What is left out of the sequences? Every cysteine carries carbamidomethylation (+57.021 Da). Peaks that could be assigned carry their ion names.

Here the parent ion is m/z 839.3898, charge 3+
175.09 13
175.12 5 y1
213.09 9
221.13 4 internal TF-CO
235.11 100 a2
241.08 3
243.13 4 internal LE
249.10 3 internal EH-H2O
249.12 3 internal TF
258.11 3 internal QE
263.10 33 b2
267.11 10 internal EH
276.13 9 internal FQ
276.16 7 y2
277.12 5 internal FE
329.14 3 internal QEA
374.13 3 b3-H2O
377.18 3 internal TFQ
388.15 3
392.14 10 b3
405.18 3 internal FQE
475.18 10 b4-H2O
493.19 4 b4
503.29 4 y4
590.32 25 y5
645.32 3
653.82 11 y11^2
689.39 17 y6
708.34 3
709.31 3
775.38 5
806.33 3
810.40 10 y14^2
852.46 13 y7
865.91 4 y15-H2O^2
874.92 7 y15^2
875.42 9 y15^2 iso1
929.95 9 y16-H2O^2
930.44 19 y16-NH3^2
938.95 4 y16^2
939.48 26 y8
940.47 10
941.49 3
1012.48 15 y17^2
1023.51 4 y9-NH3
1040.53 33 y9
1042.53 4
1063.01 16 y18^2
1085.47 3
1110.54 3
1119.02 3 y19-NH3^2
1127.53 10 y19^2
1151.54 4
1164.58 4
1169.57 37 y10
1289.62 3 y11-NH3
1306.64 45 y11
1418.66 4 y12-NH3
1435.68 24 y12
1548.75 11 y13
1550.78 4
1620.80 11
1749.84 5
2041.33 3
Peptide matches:
* DFETFQEALEHETSYVSNLTR: almost certain, 99%
Elemental formula: C110H162N28O40
Theoretical neutral mass: 2515.1503 Da
Error: -1.1 ppm
Intensity explained: 86%
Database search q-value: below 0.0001
Precursor neutral mass: 2515.148 Da

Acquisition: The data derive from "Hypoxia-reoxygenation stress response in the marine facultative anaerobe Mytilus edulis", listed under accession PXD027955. The sample was taken from Mytilus edulis. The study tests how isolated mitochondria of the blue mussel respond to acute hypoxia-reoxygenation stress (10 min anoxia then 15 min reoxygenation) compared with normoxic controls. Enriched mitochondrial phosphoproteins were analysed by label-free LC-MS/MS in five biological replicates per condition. Conditions of this sample: material: digestive gland mitochondria; extract: phosphoprotein enrichment; treatment: normoxic control. Enzymatic digestion was performed using trypsin. Which instrument? Q Exactive.